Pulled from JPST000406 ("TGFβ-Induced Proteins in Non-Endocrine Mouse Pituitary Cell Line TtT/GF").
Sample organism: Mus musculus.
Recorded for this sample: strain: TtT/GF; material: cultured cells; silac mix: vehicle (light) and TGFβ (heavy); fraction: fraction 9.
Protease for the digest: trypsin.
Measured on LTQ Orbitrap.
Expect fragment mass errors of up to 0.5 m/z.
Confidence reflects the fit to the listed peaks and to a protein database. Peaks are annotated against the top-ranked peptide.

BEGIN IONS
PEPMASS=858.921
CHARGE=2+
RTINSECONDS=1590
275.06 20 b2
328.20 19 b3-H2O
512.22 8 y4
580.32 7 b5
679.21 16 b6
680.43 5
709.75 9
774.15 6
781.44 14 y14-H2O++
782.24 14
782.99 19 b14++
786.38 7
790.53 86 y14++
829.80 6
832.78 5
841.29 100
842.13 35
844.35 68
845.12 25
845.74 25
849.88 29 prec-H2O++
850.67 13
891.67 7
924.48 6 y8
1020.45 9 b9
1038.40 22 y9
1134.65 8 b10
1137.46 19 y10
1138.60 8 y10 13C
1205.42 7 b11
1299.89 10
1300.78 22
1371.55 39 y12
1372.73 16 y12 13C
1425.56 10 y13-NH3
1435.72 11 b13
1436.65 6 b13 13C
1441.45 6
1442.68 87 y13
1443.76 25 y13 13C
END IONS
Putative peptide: HHAAYVNNLNATEEK(+6.02)
Certainty: 99%
Mods: a heavy SILAC label on K15 | Formula: C67[13C]6H111N23O25 | Monoisotopic mass: 1715.8323 Da | Share of listed intensity explained: 57% | Backbone bonds with an ion: 11 of 14 | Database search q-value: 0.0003 | Protein: Superoxide dismutase [Mn], mitochondrial (Sod2, P09671) | Residues: 54-68 | Neutral mass: 1715.827 Da | Order not fixed by the main ion series: A4-Y5, N8-L9, T12-E13